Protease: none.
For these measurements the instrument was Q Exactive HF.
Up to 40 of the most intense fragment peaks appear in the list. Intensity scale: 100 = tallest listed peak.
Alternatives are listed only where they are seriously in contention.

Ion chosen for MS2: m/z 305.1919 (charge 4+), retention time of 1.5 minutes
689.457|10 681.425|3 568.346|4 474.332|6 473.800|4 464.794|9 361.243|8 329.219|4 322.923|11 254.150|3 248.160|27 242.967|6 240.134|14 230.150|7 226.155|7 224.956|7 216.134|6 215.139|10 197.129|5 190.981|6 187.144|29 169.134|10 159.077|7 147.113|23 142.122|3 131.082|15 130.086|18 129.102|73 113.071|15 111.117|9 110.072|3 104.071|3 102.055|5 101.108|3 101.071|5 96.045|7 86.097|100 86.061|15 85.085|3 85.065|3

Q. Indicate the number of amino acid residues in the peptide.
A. Peptide length = 11 residues.

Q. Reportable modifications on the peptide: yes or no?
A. No, nothing to report.

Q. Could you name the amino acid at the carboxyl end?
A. K, that is, lysine.

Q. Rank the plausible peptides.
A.
1) GTIEKSKLITK [0.99]

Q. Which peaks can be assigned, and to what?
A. 147.11 y1 | 248.16 y2 | 361.24 y3 | 474.33 y4 | 689.46 y6 | 473.80 y8++ | 159.08 b2 | 129.10 y1-H2O | 130.09 y1-NH3 | 230.15 y2-H2O | 464.79 y8-H2O++ | 254.15 b3-H2O | 131.08 a2 | 187.14 int TI-CO | 197.13 int TI-H2O | 215.14 int TI | 216.13 int KS | 329.22 int SKL | 86.10 immonium L/I | 101.11 immonium K | 102.06 immonium E

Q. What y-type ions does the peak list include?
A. y1, y2, y3, y4, y6 and y8.

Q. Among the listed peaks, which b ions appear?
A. b2.